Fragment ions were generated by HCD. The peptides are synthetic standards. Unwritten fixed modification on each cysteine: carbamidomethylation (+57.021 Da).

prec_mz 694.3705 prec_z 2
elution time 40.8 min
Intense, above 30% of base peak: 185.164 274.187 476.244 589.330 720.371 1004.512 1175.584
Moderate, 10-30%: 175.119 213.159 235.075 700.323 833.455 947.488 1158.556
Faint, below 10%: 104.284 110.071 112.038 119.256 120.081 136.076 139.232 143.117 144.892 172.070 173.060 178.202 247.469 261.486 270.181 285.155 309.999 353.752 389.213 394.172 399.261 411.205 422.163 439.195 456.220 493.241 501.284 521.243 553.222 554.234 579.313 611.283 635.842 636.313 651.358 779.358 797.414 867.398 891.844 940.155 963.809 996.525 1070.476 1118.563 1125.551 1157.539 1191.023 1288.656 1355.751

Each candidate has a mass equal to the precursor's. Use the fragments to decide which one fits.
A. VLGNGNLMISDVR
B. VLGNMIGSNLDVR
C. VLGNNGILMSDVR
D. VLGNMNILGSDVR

Choice A (VLGNGNLMISDVR). The counts of b and y ions that match are 14 for A, 9 for B, 12 for C and 10 for D.

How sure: 0.99
Marked peaks: 172.07 (internal GN), 175.12 (y1), 185.16 (a2), 213.16 (b2), 270.18 (b3), 274.19 (y2), 285.16 (internal LGN), 389.21 (y3), 476.24 (y4), 589.33 (y5), 636.31 (y12-NH3^2), 720.37 (y6), 833.46 (y7), 947.49 (y8), 1004.51 (y9), 1118.56 (y10), 1158.56 (y11-NH3), 1175.58 (y11), 1288.66 (y12)